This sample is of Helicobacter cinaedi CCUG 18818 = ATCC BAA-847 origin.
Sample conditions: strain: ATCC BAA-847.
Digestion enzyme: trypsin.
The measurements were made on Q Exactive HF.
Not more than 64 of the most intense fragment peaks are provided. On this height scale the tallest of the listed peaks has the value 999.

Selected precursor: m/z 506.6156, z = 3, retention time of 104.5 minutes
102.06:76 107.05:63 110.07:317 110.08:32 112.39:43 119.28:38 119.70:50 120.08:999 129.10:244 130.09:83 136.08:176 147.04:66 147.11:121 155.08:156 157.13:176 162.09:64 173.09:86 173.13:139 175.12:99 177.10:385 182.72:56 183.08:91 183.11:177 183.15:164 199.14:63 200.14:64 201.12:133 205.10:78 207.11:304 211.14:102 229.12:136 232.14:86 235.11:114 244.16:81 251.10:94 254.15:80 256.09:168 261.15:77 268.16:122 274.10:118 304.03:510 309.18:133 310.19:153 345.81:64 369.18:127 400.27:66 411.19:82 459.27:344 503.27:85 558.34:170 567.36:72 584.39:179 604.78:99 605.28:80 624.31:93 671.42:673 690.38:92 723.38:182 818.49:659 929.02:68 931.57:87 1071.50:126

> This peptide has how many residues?
Residue count: 14.

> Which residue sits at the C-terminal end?
K, that is, lysine.

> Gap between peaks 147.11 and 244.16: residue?
With a residue mass of 97.05, proline (P) matches the gap of 97.05.

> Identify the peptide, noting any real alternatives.
1) EAIDASLFSALRPK | high

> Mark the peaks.
102.06  a1
120.08  F immonium
129.10  y1-H2O
130.09  y1-NH3
147.11  y1
173.09  a2
183.08  b2-H2O
244.16  y2
256.09  DAS-H2O internal
274.10  DAS internal
400.27  y3
411.19  b4-H2O
567.36  y5-NH3
584.39  y5
671.42  y6
818.49  y7
931.57  y8

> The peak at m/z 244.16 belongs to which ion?
That peak, m/z 244.16, is y2: the last 2 residues (PK), charge 1+.

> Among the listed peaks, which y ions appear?
y1, y2, y3, y5, y6, y7 and y8.